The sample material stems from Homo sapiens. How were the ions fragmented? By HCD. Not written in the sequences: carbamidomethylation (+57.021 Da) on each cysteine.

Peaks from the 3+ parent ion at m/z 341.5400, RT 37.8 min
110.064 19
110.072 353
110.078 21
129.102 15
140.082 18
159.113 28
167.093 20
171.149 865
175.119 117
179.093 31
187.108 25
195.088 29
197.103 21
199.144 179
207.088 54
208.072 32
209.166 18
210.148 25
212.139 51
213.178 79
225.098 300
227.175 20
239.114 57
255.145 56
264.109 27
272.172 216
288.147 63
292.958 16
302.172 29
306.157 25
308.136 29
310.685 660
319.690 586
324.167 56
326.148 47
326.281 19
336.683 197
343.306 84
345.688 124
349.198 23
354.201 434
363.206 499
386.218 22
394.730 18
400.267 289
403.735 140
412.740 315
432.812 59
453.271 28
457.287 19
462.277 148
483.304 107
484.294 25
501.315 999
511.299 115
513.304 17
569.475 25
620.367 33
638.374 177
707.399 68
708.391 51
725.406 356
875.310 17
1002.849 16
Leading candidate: VVVSHTKPR [strong, 90%]
Mods: none
Elemental formula: C45H79N15O12
Monoisotopic mass: 1021.6033 Da
Error: -5.0 ppm
Intensity explained: 84%
Cleavages seen: 8 of 8
Peaks accounted for: y4+ (501.315), a2+ (171.149), y5-H2O++ (310.685), y5++ (319.690), y6++ (363.206), y6-H2O++ (354.201), y6+ (725.406), imm(H) (110.072), y7++ (412.740), internal SH (225.098), y3+ (400.267), y2+ (272.172), b2+ (199.144), y5+ (638.374), y8++ (462.277), y7-H2O++ (403.735), y1+ (175.119), y4-H2O+ (483.304), y6-H2O+ (707.399), internal HT (239.114), y2-NH3+ (255.145), internal VSH (324.167), internal SH-H2O (207.088), internal SHT (326.148), y5-H2O+ (620.367), internal SHT-H2O (308.136), internal VS-CO (159.113), y8-H2O++ (453.271), internal VS (187.108), internal VSH-H2O (306.157), internal SH-CO (197.103)